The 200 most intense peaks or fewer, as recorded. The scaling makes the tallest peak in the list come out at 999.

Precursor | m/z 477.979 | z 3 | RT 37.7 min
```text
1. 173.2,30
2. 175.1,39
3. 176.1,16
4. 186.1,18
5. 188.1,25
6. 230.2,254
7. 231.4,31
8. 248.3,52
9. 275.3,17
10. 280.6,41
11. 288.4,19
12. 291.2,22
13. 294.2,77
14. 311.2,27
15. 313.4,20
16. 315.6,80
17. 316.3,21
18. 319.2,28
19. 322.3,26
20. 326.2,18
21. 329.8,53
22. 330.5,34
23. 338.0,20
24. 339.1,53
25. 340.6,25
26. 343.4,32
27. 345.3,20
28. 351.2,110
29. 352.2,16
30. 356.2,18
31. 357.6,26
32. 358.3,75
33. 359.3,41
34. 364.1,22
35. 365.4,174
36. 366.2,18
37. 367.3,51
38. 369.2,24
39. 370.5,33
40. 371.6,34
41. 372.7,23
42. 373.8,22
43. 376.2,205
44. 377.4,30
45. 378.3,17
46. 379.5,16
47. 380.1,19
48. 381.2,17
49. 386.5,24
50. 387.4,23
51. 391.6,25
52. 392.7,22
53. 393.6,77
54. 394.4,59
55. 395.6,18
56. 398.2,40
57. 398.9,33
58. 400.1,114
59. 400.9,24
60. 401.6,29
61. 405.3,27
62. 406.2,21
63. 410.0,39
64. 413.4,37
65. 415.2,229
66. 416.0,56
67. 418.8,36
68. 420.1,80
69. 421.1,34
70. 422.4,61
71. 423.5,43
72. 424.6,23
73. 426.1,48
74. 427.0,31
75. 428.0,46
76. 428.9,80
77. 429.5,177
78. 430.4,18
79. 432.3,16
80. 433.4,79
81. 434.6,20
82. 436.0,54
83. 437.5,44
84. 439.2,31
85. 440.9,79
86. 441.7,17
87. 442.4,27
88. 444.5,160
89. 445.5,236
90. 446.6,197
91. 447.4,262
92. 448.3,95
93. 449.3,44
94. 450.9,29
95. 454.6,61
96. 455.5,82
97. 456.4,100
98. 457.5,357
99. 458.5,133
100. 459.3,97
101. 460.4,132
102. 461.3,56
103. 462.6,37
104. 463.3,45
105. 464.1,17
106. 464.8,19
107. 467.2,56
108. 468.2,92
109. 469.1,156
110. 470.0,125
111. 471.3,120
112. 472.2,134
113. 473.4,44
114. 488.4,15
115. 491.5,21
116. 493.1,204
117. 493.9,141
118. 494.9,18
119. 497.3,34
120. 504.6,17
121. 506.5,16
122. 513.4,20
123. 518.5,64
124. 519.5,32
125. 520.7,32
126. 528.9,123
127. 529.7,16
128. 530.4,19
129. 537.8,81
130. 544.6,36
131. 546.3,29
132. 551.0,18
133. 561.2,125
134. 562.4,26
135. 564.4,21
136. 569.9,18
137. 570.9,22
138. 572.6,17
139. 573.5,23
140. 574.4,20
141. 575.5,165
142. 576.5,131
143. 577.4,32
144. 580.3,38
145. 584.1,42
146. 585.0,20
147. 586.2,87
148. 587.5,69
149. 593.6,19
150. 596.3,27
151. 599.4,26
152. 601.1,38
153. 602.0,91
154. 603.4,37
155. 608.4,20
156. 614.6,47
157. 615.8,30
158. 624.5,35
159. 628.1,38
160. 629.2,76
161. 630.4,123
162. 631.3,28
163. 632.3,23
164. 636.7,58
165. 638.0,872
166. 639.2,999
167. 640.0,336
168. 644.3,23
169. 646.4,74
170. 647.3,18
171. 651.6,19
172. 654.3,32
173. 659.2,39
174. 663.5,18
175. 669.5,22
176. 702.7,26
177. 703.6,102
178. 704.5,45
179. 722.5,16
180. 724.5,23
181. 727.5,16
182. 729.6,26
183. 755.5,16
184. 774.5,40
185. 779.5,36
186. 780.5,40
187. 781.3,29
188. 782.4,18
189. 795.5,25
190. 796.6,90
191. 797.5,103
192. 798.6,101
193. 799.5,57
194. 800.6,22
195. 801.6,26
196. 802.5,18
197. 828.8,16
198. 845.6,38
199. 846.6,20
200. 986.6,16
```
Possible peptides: {"(tmt)-K(tmt)AAGAGAAK(tmt)": "99%"}
Formula: C55[13C]12H117N14[15N]3O16
Monoisotopic mass: 1430.9178 Da
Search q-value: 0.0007
Protein: Histone H1.5 (H1-5, P16401)
Precursor neutral mass: 1430.915 Da
Order not fixed by the main ion series: G4-A5
Marked peaks: b3^2 at 365.4; y1 at 376.2; y1 isotope at 377.4; b5^2 at 429.5; y2 at 447.4; y2 isotope at 448.3; b6^2 at 457.5; parent-18^3 at 472.2; y3 at 518.5; b8^2 at 528.9; y4 at 575.5; b1 at 587.5; a2 at 630.4; y6 at 703.6; y6 isotope at 704.5; b3 at 729.6; y7 at 774.5; y8 at 845.6; y8 isotope at 846.6

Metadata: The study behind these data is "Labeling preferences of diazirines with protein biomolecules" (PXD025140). Organism(s): Homo sapiens. For digestion, trypsin was used. These are CID spectra acquired on Orbitrap Fusion. Fragment m/z values are accurate only to about 0.5.